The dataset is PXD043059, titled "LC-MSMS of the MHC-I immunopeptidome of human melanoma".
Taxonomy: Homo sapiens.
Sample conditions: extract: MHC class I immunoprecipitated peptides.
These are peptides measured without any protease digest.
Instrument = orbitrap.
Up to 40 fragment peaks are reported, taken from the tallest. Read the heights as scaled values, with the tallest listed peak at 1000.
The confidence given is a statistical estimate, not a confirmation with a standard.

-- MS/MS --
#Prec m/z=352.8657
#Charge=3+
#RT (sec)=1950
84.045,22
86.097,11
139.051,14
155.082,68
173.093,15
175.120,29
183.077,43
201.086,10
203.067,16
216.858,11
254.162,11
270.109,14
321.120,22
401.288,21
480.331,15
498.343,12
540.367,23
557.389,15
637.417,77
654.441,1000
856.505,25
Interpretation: EASDPRIIR [near certain]
Elemental formula: C44H77N15O15; Calculated monoisotopic mass: 1055.5724 Da; Matched intensity: 91%; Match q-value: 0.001; From protein: Transcription initiation factor TFIID subunit 10 (TAF10, Q12962); Protein positions: 145-153; Residues whose order the peaks leave open: E1-A2, S3-D4
Labelled peaks: 175.120 = y1 +R; 401.288 = y3 +II; 557.389 = y4 +R; 654.441 = y5 +P; 856.505 = y7 +SD; 201.086 = b2 +EA; 540.367 = y4-NH3; 637.417 = y5-NH3; 183.077 = b2-H2O; 270.109 = b3-H2O; 173.093 = a2; 203.067 = internal SD; 254.162 = internal PR; 480.331 = internal PRII; 84.045 = immonium E-H2O; 86.097 = immonium L/I